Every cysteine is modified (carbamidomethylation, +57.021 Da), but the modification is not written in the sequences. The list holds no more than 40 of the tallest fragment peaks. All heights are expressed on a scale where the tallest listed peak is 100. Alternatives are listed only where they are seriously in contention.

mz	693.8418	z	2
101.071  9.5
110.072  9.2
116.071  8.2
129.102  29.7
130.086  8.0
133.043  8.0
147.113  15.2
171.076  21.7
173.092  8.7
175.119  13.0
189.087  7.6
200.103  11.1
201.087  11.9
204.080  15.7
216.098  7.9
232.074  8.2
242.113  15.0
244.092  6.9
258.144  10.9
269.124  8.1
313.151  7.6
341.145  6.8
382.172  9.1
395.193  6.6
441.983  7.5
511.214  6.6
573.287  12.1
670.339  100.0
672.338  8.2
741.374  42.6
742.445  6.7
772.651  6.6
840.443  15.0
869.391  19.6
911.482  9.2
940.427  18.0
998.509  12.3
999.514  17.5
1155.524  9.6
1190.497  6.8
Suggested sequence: STAESAVAPPAEEK
How sure: almost certain
Modifications: none
Theoretical neutral mass: 1385.6674 Da
Mass error: +1.2 ppm
Bonds covered: 8 of 13
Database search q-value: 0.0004
Protein: Putative zinc finger protein 66 (znf576.2, A0A671XIS4)
Taxon: Sparus aurata
Termini: one end was not made by the enzyme
Residues whose order the peaks leave open: S1-T2, A3-E4, P10-E13
Assigned peaks:
147.113: y1
573.287: y5
670.339: y6
741.374: y7
840.443: y8
911.482: y9
998.509: y10
189.087: b2
129.102: y1-18
130.086: y1-17
258.144: y2-18
171.076: b2-18
242.113: b3-18
173.092: int. TA
201.087: int. AE
395.193: int. PPAE

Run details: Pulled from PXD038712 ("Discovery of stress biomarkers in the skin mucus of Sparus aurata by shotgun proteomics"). Taxon: Sparus aurata. Sample details: material: skin mucus; treatment: hypoxia. Protein cleavage by trypsin. The instrument used was Q Exactive.